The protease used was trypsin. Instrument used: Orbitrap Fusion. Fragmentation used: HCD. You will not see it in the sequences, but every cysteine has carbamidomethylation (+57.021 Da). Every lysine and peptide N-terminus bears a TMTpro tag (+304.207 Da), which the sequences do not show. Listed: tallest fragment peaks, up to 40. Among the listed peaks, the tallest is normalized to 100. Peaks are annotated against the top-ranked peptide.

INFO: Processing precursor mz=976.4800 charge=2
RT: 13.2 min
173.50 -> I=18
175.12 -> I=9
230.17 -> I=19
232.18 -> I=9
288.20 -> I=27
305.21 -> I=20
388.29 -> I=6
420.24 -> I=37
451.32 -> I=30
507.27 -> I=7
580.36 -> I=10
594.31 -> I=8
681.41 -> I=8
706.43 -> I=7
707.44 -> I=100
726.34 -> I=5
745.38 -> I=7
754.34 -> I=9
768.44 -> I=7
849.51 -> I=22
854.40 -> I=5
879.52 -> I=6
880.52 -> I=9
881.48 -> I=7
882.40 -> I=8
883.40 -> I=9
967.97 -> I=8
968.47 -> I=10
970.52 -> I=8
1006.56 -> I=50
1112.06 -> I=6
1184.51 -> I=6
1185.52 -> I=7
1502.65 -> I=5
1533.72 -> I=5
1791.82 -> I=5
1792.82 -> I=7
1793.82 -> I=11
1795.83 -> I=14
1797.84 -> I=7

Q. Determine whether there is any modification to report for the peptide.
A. No modifications to list.

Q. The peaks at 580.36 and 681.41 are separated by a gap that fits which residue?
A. The gap comes to 101.05. The residue that fits is threonine (T), residue mass 101.05.

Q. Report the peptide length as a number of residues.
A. Number of residues: 12.

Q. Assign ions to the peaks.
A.
| m/z | ion |
|---|---|
| 451.32 | y1 |
| 580.36 | y2 |
| 681.41 | y3 |
| 768.44 | y4 |
| 420.24 | b1 |
| 507.27 | b2 |
| 594.31 | b3 |
| 754.34 | b4 |
| 882.40 | b5 |
| 1184.51 | b8 |
| 726.34 | a4 |
| 854.40 | a5 |
| 967.97 | prec-NH3 2+ |
| 305.21 | tag ion |
| 883.40 | b5 iso1 |
| 968.47 | prec-NH3 2+ iso1 |
| 1185.52 | b8 iso1 |

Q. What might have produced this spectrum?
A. DSSCQTSNSTEK - near certain, 99%